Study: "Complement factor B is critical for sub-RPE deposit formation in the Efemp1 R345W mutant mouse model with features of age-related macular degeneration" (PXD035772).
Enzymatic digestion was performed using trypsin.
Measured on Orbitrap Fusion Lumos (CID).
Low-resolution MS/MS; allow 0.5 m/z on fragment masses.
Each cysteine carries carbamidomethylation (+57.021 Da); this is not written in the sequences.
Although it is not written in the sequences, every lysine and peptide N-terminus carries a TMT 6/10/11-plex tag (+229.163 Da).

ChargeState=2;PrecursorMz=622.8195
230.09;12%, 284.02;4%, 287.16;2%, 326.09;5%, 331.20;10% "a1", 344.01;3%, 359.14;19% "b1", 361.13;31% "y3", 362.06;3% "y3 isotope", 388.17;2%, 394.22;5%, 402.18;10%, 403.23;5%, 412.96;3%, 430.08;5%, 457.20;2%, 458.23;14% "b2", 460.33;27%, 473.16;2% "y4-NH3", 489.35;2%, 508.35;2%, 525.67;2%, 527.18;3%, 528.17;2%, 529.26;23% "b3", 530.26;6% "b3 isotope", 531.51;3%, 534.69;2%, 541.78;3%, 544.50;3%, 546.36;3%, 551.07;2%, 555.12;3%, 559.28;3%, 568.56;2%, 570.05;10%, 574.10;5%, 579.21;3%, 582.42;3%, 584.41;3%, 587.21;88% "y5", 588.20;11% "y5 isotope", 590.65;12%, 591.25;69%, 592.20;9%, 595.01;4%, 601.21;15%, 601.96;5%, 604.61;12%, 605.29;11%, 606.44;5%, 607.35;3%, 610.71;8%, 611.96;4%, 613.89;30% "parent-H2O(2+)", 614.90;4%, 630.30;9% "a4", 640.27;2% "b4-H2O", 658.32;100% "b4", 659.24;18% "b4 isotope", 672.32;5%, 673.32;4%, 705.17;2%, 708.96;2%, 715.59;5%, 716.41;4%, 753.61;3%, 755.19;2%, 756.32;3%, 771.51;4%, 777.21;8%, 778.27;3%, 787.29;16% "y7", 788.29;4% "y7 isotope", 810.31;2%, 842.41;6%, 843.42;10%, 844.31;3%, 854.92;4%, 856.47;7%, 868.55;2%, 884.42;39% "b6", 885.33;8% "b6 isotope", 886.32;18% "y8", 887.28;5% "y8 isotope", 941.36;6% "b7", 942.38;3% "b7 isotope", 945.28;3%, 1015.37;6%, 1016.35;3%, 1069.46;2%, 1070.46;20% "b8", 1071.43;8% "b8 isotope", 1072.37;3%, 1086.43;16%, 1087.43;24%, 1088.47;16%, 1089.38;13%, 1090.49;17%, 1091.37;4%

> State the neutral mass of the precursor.
From (m/z − 1.00728) × 2 we get 1243.624 Da.

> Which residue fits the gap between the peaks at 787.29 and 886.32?
Between the peaks lies a gap of 99.03, matching valine (V), for which the residue mass is 99.07.

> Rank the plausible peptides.
EVAEPEGER 0.99

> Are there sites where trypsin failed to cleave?
Zero.

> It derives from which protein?
SWI/SNF complex subunit SMARCC2 (Smarcc2, Q6PDG5), residues 837 to 845.